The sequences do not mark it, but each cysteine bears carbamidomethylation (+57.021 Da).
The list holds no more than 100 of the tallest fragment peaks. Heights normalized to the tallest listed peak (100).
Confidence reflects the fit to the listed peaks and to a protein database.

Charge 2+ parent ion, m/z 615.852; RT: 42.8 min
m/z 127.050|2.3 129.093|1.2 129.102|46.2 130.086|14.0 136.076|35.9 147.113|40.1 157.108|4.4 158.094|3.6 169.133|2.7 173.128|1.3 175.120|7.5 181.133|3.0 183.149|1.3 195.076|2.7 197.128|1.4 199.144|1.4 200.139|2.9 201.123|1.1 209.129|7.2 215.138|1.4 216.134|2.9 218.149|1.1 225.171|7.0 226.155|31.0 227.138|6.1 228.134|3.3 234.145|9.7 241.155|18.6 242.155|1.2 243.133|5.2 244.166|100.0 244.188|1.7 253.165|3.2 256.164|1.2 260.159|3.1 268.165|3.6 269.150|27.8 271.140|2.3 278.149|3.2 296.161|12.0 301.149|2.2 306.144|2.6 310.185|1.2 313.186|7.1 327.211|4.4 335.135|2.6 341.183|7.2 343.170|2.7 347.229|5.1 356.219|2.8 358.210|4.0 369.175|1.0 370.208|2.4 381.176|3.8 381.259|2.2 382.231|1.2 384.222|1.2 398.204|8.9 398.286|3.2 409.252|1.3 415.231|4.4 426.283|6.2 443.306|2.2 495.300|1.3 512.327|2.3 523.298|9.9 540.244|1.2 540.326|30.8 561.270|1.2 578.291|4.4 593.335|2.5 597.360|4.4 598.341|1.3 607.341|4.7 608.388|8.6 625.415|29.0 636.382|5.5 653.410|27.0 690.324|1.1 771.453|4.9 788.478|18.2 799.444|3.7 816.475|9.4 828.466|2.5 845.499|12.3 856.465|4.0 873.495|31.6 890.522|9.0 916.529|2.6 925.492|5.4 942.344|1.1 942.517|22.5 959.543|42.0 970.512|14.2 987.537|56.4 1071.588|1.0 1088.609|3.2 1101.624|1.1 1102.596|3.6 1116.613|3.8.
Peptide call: RLGVNIYGNPK (near certain)
Calculated monoisotopic mass: 1229.6881 Da | Explained intensity: 71% | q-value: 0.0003 | From protein: Small ribosomal subunit protein uS4 (rpsD, Q73LC2) | Position in protein: 13-23 | Species: Treponema denticola | Precursor neutral mass: 1229.689 Da
Fragment annotation: y1 (147.113); y2 (244.166); y3 (358.210); y4 (415.231); y5 (578.291); b3 (327.211); b4 (426.283); b5 (540.326); b6 (653.410); b7 (816.475); b8 (873.495); b9 (987.537); y1-H2O (129.102); y1-NH3 (130.086); y2-H2O (226.155); y2-NH3 (227.138); y3-NH3 (341.183); y4-NH3 (398.204); y5-NH3 (561.270); b2-NH3 (253.165); b3-NH3 (310.185); b4-NH3 (409.252); b5-NH3 (523.298); b6-NH3 (636.382); b7-NH3 (799.444); b8-NH3 (856.465); b9-NH3 (970.512); a4 (398.286); a5 (512.327); a6 (625.415); a7 (788.478); a8 (845.499); a9 (959.543); parent-NH3++ (607.341); internal NI-CO (200.139); internal NI (228.134); internal GVN (271.140); internal YGN (335.135); internal LGVN (384.222); immonium Y (136.076)

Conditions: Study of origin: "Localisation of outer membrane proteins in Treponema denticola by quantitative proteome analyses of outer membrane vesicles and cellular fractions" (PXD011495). This one is from Treponema denticola ATCC 35405. Sample conditions: strain: ATCC 35405. Enzymatic digestion was performed using trypsin. Fragmentation was carried out by HCD, with Q Exactive as the instrument.